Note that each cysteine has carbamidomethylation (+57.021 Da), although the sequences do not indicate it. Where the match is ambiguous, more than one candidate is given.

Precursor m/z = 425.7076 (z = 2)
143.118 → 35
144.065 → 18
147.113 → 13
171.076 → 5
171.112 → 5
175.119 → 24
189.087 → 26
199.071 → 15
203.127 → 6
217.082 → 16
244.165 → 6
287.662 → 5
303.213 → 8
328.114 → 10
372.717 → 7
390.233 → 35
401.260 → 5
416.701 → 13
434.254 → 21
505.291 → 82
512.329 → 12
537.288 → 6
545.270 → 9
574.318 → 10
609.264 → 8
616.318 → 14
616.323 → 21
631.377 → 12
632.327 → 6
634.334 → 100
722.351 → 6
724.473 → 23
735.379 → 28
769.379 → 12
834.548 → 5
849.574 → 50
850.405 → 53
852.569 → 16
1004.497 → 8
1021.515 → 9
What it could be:
1. DTEAMKR (0.99)
Molecular formula: C33H59N11O13S; Backbone bonds with an ion: 6 of 6; Source protein: Vinculin (VCL, P18206); Species: Homo sapiens; Order taken from the database: none
Labelled peaks:
- y1 +R, 175.119
- y2 +K, 303.213
- y3 +M, 434.254
- y4 +A, 505.291
- y5 +E, 634.334
- y6 +T, 735.379
- b2 +DT, 217.082
- y5-H2O, 616.323
- b2-H2O, 199.071
- b3-H2O, 328.114
- a2, 189.087
- precursor-H2O^2, 416.701
- precursor, 850.405

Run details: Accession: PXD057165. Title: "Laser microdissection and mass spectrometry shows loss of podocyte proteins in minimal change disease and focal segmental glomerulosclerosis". The sample analysed here came from Homo sapiens. Recorded for this sample: material: kidney glomeruli (laser-microdissected, FFPE biopsy); clinical group: membranous nephropathy. The sample was digested using trypsin. The peptides were measured on Q Exactive.